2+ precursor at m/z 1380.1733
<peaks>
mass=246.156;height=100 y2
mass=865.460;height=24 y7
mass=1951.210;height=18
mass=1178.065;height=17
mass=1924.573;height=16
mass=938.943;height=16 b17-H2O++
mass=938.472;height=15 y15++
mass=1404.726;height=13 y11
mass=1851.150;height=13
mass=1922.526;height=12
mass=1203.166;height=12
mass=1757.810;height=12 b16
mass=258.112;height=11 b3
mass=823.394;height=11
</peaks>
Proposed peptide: AGEPLTVTDEGREW[Oxidation]TVHPFLFDAR, probability 35%

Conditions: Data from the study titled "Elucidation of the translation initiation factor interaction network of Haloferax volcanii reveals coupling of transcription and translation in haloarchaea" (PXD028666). The sample originates from Haloferax volcanii. Recorded for this sample: material: cytoplasmic extract, nickel affinity eluate; extract: His6-tag co-affinity isolation, tryptic digest. Proteins were proteolysed with trypsin. Acquired on LTQ Orbitrap Velos with HCD.